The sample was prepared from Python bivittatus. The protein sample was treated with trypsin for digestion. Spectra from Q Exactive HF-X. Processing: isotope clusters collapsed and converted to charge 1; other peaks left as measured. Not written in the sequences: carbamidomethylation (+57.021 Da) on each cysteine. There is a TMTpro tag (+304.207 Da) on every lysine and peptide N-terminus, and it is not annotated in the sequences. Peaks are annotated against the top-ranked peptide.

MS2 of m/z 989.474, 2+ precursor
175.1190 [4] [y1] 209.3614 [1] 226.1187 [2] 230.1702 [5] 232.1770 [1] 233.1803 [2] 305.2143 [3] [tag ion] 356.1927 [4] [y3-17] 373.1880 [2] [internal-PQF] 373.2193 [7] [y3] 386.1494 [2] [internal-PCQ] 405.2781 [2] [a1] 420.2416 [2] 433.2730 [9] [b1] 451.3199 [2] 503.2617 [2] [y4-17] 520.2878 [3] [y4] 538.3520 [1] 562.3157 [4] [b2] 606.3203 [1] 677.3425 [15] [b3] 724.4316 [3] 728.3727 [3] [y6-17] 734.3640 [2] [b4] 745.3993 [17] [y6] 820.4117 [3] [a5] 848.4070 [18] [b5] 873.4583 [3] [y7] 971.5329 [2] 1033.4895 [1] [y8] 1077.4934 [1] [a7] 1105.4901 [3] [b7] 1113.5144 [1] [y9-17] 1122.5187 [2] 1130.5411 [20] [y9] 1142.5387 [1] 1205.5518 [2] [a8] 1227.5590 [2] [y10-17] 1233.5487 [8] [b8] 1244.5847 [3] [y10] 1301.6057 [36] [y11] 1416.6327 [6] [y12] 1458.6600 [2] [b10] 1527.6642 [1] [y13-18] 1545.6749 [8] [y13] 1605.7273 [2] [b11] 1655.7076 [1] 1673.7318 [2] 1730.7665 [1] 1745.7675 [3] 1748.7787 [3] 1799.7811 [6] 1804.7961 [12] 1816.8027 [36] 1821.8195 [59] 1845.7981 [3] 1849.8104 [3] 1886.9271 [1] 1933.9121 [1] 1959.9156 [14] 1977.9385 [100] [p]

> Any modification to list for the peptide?
Modifications to report: none.

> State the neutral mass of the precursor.
1976.933 Da, obtained as 2 × (m/z − 1.00728).

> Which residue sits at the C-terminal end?
R = arginine.

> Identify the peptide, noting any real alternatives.
QEDGNPCQPQFPTR
Match probability: 99%

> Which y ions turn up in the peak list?
y1, y3, y4, y6, y7, y8, y9, y10, y11, y12 and y13.